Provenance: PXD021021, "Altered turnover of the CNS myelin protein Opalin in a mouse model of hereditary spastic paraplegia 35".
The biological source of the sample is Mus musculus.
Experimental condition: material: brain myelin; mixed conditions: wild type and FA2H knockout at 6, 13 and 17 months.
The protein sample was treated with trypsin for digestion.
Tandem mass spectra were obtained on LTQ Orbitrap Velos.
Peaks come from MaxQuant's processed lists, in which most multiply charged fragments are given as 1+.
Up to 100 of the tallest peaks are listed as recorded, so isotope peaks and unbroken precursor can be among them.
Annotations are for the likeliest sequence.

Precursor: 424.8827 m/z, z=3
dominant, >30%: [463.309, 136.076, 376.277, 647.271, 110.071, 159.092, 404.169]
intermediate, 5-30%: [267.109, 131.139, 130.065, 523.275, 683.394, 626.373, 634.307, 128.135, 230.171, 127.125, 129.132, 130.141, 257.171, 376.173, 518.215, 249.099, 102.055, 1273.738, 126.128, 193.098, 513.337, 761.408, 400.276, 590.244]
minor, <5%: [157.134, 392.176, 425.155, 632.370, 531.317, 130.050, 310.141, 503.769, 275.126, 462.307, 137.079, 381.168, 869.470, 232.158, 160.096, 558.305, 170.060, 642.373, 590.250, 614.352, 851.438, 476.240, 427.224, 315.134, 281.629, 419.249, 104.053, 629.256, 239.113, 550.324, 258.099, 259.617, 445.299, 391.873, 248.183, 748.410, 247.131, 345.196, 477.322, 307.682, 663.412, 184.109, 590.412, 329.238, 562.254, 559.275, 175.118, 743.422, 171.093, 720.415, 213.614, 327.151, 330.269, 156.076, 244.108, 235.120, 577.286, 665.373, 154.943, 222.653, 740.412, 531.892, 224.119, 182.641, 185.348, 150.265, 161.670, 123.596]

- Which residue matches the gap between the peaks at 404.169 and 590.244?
  The gap is 186.075, which matches tryptophan (W), residue mass 186.079.

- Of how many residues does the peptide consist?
  It has 8 residues.

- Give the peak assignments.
  102.055 a1, 110.071 imm(H), 126.128 reporter, 127.125 reporter, 128.135 reporter, 129.132 reporter, 130.141 reporter, 131.139 reporter, 136.076 imm(Y), 137.079 imm(Y) iso1, 159.092 imm(W), 160.096 imm(W) iso1, 230.171 tag ion, 232.158 y2(2+), 239.113 a2, 244.108 int WG, 247.131 int HH-CO, 249.099 b2-H2O, 267.109 b2, 275.126 int HH, 315.134 b5-H2O(2+), 376.173 a3, 376.277 y1, 381.168 int HWG, 404.169 b3, 445.299 y2-H2O, 463.309 y2, 503.769 y6(2+), 562.254 a4, 590.244 b4, 626.373 y3, 629.256 b5-H2O, 647.271 b5, 683.394 y4, 869.470 y5

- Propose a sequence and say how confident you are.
  (ac)-SHHWGYSK(tmt)
Assignment confidence: very high